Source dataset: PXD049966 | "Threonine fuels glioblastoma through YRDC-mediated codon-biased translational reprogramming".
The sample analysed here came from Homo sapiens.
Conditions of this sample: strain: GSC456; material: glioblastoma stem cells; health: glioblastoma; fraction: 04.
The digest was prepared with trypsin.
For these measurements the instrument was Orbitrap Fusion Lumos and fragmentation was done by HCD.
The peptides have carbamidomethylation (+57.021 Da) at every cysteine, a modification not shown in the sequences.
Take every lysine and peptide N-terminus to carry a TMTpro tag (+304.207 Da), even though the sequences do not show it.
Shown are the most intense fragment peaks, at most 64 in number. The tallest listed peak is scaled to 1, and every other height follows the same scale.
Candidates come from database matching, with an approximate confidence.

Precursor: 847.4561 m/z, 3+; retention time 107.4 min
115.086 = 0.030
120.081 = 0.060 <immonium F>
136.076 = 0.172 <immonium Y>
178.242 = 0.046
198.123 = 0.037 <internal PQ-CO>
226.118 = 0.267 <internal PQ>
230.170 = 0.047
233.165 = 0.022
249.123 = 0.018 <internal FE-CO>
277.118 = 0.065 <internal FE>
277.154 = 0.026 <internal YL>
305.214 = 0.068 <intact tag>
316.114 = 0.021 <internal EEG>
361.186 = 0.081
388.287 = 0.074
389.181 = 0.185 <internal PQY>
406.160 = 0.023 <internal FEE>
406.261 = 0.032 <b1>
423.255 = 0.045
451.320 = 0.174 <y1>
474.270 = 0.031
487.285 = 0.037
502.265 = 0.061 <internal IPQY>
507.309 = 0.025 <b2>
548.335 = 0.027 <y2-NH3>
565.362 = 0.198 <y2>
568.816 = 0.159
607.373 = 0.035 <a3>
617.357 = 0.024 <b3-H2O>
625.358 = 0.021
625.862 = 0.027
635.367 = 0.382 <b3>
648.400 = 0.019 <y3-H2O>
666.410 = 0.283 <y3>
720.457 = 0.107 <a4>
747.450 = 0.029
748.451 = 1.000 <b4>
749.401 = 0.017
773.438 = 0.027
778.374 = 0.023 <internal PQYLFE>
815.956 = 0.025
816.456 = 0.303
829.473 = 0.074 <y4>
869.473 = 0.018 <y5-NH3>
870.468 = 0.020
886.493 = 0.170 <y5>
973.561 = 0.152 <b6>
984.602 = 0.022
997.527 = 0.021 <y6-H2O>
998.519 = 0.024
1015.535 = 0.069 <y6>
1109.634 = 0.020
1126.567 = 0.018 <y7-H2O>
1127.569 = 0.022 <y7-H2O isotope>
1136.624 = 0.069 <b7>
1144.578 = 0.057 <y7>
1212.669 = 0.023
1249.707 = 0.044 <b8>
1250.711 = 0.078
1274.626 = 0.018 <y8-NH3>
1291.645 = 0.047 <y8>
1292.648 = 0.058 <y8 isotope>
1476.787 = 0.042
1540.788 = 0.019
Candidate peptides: {"TTQIPQYLFEEGYTNK": "high"}
Mods: only the fixed ones | Chemical formula: C104[13C]14H180N22[15N]4O35 | Error: +0.4 ppm | Cleavages seen: 14 of 15 | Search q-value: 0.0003 | Taxon: Homo sapiens | Precursor neutral mass: 2539.346 Da | Residues whose order the peaks leave open: P5-Q6